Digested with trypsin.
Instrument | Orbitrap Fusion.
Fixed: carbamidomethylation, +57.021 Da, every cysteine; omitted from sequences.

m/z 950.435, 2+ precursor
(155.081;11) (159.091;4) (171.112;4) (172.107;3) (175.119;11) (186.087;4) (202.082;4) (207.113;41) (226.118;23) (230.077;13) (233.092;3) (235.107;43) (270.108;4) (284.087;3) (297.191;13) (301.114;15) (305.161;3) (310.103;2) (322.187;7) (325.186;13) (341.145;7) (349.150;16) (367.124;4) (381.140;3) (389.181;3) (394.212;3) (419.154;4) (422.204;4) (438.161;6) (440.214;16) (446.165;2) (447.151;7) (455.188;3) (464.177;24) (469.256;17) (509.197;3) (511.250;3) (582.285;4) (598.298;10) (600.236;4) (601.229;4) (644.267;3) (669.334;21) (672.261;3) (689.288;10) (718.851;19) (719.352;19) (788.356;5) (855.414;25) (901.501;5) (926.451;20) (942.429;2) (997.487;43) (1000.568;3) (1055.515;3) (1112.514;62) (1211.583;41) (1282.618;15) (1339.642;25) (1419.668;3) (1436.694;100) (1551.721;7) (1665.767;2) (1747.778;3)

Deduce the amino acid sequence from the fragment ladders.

The precursor is at m/z 950.435, its charge is 2+, and its neutral mass is 1898.855 Da.

The y series is read from the C-terminus and starts from water plus a proton (19.018):
y1 175.119: +156.101 = R
y2 322.187: +147.068 = F
y3 469.256: +147.069 = F
y4 598.298: +129.042 = E
y5 669.334: +71.036 = A
y6 855.414: +186.080 = W
y7 926.451: +71.037 = A
y8 997.487: +71.036 = A
y9 1112.514: +115.027 = D
y10 1211.583: +99.069 = V
y11 1282.618: +71.035 = A
y12 1339.642: +57.024 = G
y13 1436.694: +97.052 = P
y14 1551.721: +115.027 = D
y15 1665.767: +114.046 = N
How far from the last y ion to MH+? 234.10 = a gap (could be A + Y, or F + S, or H + P, in either order)

b ladder, starting at 1.007 for a proton, read from the N-terminus:
b2 235.107: +234.100 = a gap (could be A + Y, or F + S, or H + P, in either order)
b3 349.150: +114.043 = N
b4 464.177: +115.027 = D
b ion 689.288: +225.111 = a gap (could be P + Q, in either order)
b ion 788.356: +99.068 = V

Putting the steps together: [234.100]NDPGAVDAAWAEFFR. This is not a full sequence.

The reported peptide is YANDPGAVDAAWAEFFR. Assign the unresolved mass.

234.100 Da is YA, whose residues add up to 234.100.
Calculated mass 1898.859 Da; observed 1898.855 Da.

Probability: 0.99
Annotation:
y1 +R: 175.119
y2 +F: 322.187
y3 +F: 469.256
y4 +E: 598.298
y5 +A: 669.334
y6 +W: 855.414
y7 +A: 926.451
y8 +A: 997.487
y9 +D: 1112.514
y10 +V: 1211.583
y11 +A: 1282.618
y12 +G: 1339.642
y13 +P: 1436.694
y13(2+): 718.851
y14 +D: 1551.721
y15 +N: 1665.767
b2 +YA: 235.107
b3 +N: 349.150
b4 +D: 464.177
b7 +PGA: 689.288
b8 +V: 788.356
y2-NH3: 305.161
y13-NH3: 1419.668
b4-H2O: 446.165
b4-NH3: 447.151
b6-H2O: 600.236
b6-NH3: 601.229
b7-NH3: 672.261
a2: 207.113
int PG: 155.081
int AN: 186.087
int ND-CO: 202.082
int PGA: 226.118
int ND: 230.077
int DPG: 270.108
int AND: 301.114
int PGAV: 325.186
int DPGA: 341.145
int PGAVD: 440.214
int PGAVDA: 511.250
immonium W: 159.091
y13(2+) M+1: 719.352
Probable second peptide in the scan: AVVAGEYDHLPEGAFYMVGGIDEVIAK/3 at m/z 950.80, with b2 171.112, y9 901.501, b9 942.429, y10 1000.568, b10 1055.515